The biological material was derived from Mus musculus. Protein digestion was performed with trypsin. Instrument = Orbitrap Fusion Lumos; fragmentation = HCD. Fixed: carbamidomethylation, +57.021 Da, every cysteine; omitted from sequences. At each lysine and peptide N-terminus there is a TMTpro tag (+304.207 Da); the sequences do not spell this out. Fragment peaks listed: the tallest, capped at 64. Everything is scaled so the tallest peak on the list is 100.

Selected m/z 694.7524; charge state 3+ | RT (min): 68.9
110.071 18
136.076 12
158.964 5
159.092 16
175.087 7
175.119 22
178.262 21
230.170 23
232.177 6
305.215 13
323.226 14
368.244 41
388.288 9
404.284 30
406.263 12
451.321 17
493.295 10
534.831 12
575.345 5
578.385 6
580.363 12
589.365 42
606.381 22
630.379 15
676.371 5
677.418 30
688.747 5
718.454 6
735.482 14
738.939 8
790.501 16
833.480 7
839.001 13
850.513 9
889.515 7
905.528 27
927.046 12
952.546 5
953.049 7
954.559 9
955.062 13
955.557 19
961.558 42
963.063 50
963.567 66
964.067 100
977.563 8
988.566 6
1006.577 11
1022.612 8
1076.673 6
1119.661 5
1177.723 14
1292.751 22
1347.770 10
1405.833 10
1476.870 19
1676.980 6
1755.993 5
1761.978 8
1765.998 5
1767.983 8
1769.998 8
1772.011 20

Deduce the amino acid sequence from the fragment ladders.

Neutral mass 2081.235 Da (precursor m/z 694.7524, 3+).

y ladder (C-terminus first), start = water + proton (19.018):
y1 175.119: +156.101 = R
y3 735.482: +560.363 = possibly K(+304.21) + Q (order not shown)
y4 850.513: +115.031 = maybe D
y6 1076.673: +226.160 = maybe L/I + L/I
y7 1177.723: +101.050 = T
y8 1292.751: +115.028 = D
y9 1405.833: +113.082 = L/I
y10 1476.870: +71.037 = A
y12 1676.980: +200.110 = possibly L/I + S, or T + V (order not shown)
From the last y ion to the intact peptide (MH+): 405.26 = T with the terminal +304.21

b-ion series, N-terminus onward, starting at 1.007 (a proton):
b1 406.263: +405.256 = T with the terminal +304.21
b2 493.295: +87.032 = S
b3 606.381: +113.086 = L/I
b4 677.418: +71.037 = A
b5 790.501: +113.083 = L/I
b6 905.528: +115.027 = D
b7 1006.577: +101.049 = T
b8 1119.661: +113.084 = L/I
b10 1347.770: +228.109 = possibly D + L/I, or E + V, or M + P (order not shown)
What remains between the final b ion and the whole peptide (MH+, less water)? 716.46 = an unassigned stretch

Across the two ladders, b 1119.661 to the complement of y 850.513: 113.08 = L/I

These steps get as far as TSLALDTLL(115.031 Da)(560.363 Da)R, leaving the gaps open. I and L are not distinguished.

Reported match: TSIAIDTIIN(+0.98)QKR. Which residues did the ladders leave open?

The gap of 115.031 is N(+0.98), calculated 115.027.
The gap of 560.363 is QK(+304.21), calculated 560.361.
Peptide mass: 2081.234 Da (calculated).

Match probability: 99%
Peaks accounted for: 175.119 is y1; 735.482 is y3; 368.244 is y3(2+); 850.513 is y4; 1076.673 is y6; 1177.723 is y7; 589.365 is y7(2+); 1292.751 is y8; 1405.833 is y9; 1476.870 is y10; 738.939 is y10(2+); 1676.980 is y12; 839.001 is y12(2+); 406.263 is b1; 493.295 is b2; 606.381 is b3; 677.418 is b4; 790.501 is b5; 905.528 is b6; 1006.577 is b7; 1119.661 is b8; 1347.770 is b10; 718.454 is y3-NH3; 833.480 is y4-NH3; 580.363 is y7-H2O(2+); 988.566 is b7-H2O; 578.385 is a3; 688.747 is prec-H2O(3+); 305.215 is intact tag